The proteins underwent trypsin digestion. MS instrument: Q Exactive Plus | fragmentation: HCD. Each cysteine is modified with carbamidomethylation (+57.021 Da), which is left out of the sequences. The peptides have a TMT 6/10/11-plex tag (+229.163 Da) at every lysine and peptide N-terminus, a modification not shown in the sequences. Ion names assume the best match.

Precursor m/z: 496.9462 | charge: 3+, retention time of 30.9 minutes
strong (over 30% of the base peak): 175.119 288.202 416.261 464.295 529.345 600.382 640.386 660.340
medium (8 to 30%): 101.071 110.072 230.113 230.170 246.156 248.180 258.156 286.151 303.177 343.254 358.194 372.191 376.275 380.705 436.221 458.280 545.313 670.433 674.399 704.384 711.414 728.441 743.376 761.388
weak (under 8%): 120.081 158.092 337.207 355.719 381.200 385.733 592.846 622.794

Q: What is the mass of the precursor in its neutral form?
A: Mass (neutral) 1487.817 Da, computed as (m/z − 1.00728) × 3.

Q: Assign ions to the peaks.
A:
175.119,y1 +R
303.177,y2 +Q
416.261,y3 +I
529.345,y4 +L
600.382,y5 +A
728.441,y6 +Q
343.254,b1 +L
458.280,b2 +D
545.313,b3 +S
660.340,b4 +D
761.388,b5 +T
158.092,y1-17
286.151,y2-17
711.414,y6-17
743.376,b5-18
230.113,int. TQ
101.071,Imm-Q
230.170,whole tag

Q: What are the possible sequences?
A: LDSDTQALIQR, probability 99%

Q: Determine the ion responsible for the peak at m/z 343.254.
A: The m/z 343.254 peak is b1, meaning the first residue (L), charge 1+.

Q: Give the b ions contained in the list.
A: b1, b2, b3, b4 and b5.

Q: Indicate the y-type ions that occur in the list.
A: y1, y2, y3, y4, y5 and y6.